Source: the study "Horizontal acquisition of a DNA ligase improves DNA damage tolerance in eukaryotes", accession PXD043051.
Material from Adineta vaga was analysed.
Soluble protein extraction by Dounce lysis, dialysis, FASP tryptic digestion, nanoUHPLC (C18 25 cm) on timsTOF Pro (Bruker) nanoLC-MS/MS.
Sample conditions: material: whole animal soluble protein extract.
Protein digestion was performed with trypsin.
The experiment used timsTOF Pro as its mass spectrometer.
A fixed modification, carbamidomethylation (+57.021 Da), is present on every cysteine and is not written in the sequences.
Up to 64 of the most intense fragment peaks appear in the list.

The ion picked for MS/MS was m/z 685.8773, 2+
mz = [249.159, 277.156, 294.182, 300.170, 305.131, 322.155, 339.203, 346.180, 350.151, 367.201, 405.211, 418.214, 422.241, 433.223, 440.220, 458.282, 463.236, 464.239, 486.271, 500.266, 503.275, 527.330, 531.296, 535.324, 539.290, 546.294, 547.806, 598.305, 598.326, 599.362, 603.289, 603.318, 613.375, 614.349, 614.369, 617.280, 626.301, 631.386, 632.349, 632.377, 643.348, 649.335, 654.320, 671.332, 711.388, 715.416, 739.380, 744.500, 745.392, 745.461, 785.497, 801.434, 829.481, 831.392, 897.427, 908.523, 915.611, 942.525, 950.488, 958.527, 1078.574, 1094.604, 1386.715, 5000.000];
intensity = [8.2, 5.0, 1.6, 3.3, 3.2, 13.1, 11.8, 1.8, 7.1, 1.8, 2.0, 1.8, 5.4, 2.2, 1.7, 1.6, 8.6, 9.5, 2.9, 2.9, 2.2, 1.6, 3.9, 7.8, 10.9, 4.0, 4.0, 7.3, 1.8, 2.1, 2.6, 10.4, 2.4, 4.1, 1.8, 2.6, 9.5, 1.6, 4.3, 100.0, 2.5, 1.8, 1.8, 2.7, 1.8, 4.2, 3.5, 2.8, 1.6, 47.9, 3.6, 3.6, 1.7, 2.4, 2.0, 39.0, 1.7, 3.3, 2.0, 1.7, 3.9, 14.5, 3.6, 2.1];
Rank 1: YLWYIPLQFK 99%
Explained intensity: 72% | Cleavages seen: 7 of 9 | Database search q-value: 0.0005 | Precursor neutral mass: 1369.740 Da | Order not shown by the fragments: Y1-L2, F9-K10
Peak assignments: 632.38: y5+, 745.46: y6+, 908.52: y7+, 1094.60: y8+, 322.16: int. WY-CO, 339.20: int. PLQ, 539.29: y8-NH3++, 626.30: b4+, 463.24: b3+, 249.16: a2+, 535.32: y4+, 598.31: a4+, 350.15: int. WY, 422.24: y3+, 277.16: b2+, 547.81: y8++, 739.38: b5+, 300.17: int. LW, 486.27: int. PLQF, 405.21: y3-NH3+, 711.39: a5+, 294.18: y2+